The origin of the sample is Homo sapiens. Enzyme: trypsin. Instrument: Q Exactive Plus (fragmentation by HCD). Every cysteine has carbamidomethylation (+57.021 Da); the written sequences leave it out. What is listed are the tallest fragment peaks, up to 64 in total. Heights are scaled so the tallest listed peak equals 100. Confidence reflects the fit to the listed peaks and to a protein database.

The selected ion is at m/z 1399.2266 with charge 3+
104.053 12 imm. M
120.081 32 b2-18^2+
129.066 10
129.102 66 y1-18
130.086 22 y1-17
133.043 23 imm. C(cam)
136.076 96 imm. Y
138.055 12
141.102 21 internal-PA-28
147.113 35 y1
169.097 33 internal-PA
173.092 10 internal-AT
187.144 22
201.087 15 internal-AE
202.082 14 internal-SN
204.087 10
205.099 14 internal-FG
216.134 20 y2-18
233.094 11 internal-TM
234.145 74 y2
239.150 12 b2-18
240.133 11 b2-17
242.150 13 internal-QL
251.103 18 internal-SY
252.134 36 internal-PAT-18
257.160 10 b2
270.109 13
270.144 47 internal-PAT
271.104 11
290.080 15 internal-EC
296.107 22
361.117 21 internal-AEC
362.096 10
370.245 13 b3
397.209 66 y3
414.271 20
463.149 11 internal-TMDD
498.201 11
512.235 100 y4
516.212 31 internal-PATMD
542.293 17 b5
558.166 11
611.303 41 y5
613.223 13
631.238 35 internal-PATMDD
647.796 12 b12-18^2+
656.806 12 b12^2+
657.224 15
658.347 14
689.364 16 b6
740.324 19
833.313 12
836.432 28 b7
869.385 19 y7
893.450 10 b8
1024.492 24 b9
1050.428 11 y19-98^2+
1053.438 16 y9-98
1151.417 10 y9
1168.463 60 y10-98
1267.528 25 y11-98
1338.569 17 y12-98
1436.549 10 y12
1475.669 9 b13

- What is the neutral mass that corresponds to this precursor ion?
  That works out to 4194.658 Da: (m/z − 1.00728) × 3.

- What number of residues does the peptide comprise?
  36 residues in total.

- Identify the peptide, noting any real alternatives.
  KQLGDFFGMSNSYAECYPATMDDMAVDS[Phospho]DEEVDYSK
Posterior probability: 99%

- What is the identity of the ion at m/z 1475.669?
  m/z: 1475.669 | Ion: b13 | Description: the first 13 residues (KQLGDFFGMSNSY), charge 1+